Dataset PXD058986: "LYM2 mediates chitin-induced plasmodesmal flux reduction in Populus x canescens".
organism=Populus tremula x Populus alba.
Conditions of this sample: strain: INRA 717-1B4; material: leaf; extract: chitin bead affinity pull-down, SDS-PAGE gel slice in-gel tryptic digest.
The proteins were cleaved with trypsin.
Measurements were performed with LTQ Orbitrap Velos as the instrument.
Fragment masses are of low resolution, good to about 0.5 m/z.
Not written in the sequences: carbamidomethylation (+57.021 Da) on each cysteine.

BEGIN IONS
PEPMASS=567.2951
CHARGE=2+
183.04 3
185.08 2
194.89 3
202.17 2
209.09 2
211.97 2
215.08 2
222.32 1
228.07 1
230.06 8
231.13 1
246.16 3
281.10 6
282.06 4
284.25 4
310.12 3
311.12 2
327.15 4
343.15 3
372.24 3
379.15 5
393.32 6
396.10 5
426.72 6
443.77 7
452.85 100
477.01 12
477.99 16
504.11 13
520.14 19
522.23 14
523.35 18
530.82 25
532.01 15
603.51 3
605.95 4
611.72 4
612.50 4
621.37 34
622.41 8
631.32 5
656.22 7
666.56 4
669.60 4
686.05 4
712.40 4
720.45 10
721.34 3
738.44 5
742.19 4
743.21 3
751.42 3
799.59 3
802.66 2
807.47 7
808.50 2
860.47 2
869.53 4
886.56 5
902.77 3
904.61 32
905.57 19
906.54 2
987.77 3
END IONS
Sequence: DNPSVVEFVK
Estimated probability: 99%
Modified residues: none
Formula: C51H80N12O17
Monoisotopic mass: 1132.5764 Da
Error: -0.7 ppm
Peak annotations:
m/z 452.85: y8^2
m/z 621.37: y5
m/z 904.61: y8
m/z 905.57: y8 M+1
m/z 522.23: y4
m/z 720.45: y6
m/z 230.06: b2
m/z 622.41: y5 M+1
m/z 807.47: y7
m/z 393.32: y3
m/z 396.10: b4-H2O
m/z 886.56: y8-H2O
m/z 327.15: b3
m/z 246.16: y2
m/z 310.12: b3-NH3
m/z 721.34: y6 M+1
m/z 808.50: y7 M+1
m/z 202.17: a2